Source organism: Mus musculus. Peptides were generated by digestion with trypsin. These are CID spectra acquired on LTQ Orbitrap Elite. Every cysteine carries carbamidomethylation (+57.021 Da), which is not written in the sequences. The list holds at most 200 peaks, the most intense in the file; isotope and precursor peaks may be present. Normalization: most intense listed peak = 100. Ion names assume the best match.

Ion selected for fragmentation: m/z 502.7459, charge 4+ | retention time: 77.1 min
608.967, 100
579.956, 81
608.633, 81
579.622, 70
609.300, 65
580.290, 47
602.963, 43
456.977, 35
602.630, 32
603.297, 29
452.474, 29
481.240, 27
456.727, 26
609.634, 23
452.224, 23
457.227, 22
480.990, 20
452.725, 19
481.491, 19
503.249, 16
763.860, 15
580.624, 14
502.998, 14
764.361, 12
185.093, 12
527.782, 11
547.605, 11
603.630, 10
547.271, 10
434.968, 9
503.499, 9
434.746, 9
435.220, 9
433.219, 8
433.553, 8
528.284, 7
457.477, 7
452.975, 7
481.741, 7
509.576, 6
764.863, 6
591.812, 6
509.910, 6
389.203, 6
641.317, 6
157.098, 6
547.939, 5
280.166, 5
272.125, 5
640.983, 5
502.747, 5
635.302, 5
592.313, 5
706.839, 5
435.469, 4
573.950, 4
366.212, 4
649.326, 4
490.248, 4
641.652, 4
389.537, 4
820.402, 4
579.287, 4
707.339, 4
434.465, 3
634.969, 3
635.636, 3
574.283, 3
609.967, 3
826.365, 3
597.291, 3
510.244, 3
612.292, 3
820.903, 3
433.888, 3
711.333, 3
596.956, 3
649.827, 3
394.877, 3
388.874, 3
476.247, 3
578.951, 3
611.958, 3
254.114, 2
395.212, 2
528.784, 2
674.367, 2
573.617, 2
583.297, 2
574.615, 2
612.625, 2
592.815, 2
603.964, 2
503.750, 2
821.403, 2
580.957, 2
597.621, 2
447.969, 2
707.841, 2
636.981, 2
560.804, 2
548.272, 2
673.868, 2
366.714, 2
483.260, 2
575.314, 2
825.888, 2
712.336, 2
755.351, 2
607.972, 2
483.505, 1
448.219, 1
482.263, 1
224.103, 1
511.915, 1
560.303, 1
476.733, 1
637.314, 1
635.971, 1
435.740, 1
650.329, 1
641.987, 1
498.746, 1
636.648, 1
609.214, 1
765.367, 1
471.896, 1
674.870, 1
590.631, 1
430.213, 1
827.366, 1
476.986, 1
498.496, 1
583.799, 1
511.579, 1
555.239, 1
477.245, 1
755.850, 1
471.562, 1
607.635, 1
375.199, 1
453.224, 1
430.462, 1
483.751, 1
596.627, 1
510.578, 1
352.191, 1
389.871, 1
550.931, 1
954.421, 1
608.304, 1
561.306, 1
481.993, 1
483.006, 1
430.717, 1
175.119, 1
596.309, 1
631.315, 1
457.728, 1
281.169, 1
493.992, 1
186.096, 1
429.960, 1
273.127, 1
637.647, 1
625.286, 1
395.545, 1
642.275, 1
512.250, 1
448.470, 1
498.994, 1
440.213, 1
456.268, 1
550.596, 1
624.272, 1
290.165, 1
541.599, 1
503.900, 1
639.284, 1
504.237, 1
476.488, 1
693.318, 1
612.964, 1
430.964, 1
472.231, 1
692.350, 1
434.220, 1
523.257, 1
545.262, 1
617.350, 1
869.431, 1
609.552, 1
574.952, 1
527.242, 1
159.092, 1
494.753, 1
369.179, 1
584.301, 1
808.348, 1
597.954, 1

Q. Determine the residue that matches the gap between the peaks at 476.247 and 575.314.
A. The gap amounts to 99.067; the matching residue is valine (V) at residue mass 99.068.

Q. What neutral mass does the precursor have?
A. Neutral mass: 2006.954 Da; formula: (m/z − 1.00728) × 4.

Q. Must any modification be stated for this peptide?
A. None.

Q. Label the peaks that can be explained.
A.
175.119 → y1 +R
375.199 → y3 +AE
476.247 → y4 +T
575.314 → y5 +V
366.212 → y6²⁺ +R
434.746 → y7²⁺ +H
290.165 → y7³⁺
527.782 → y8²⁺ +W
352.191 → y8³⁺
591.812 → y9²⁺ +Q
394.877 → y9³⁺
649.326 → y10²⁺ +D
433.219 → y10³⁺
706.839 → y11²⁺ +D
471.562 → y11³⁺
763.860 → y12²⁺ +N
509.576 → y12³⁺
820.402 → y13²⁺ +L
547.271 → y13³⁺
579.622 → y14³⁺ +P
434.968 → y14⁴⁺
608.633 → y15³⁺ +S
456.727 → y15⁴⁺
640.983 → y16³⁺ +P
480.990 → y16⁴⁺
185.093 → b2 +SP
272.125 → b3 +S
369.179 → b4 +P
482.263 → b5 +L
596.309 → b6 +N
711.333 → b7 +D
826.365 → b8 +D
954.421 → b9 +Q
639.284 → b11²⁺ +WH
511.579 → b13³⁺ +RV
545.262 → b14³⁺ +T
611.958 → b16³⁺ +AE
583.297 → y9-NH3²⁺
755.351 → y12-NH3²⁺
254.114 → b3-H2O
693.318 → b7-H2O
808.348 → b8-H2O
157.098 → a2
498.496 → p-NH3⁴⁺
502.747 → p⁴⁺
440.213 → internal-PLND
555.239 → internal-PLNDD
608.304 → internal-QWHR
159.092 → immonium W
186.096 → b2 iso1
273.127 → b3 iso1
366.714 → y6²⁺ iso1
395.212 → y9³⁺ iso1
395.545 → y9³⁺ iso2
433.553 → y10³⁺ iso1
433.888 → y10³⁺ iso2
434.220 → y10³⁺ iso3
435.220 → y14⁴⁺ iso1
435.469 → y14⁴⁺ iso2
456.977 → y15⁴⁺ iso1
457.227 → y15⁴⁺ iso2
457.477 → y15⁴⁺ iso3
471.896 → y11³⁺ iso1
472.231 → y11³⁺ iso2
481.240 → y16⁴⁺ iso1
481.491 → y16⁴⁺ iso2
481.741 → y16⁴⁺ iso3
498.746 → p-NH3⁴⁺ iso1
498.994 → p-NH3⁴⁺ iso2
509.910 → y12³⁺ iso1
510.244 → y12³⁺ iso2
510.578 → y12³⁺ iso3
511.915 → b13³⁺ iso1
512.250 → b13³⁺ iso2
528.284 → y8²⁺ iso1
528.784 → y8²⁺ iso2
547.605 → y13³⁺ iso1
547.939 → y13³⁺ iso2
548.272 → y13³⁺ iso3
579.956 → y14³⁺ iso1
580.290 → y14³⁺ iso2
580.624 → y14³⁺ iso3
583.799 → y9-NH3²⁺ iso1
584.301 → y9-NH3²⁺ iso2
592.313 → y9²⁺ iso1
592.815 → y9²⁺ iso2
608.967 → y15³⁺ iso1
609.300 → y15³⁺ iso2
609.634 → y15³⁺ iso3
612.292 → b16³⁺ iso1
612.625 → b16³⁺ iso2
612.964 → b16³⁺ iso3
641.317 → y16³⁺ iso1
641.652 → y16³⁺ iso2
641.987 → y16³⁺ iso3
649.827 → y10²⁺ iso1
650.329 → y10²⁺ iso2
707.339 → y11²⁺ iso1
707.841 → y11²⁺ iso2
712.336 → b7 iso1
755.850 → y12-NH3²⁺ iso1
764.361 → y12²⁺ iso1
764.863 → y12²⁺ iso2
765.367 → y12²⁺ iso3
820.903 → y13²⁺ iso1
821.403 → y13²⁺ iso2
827.366 → b8 iso1

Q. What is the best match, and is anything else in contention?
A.
1. SPSPLNDDQWHRVTAER (99%)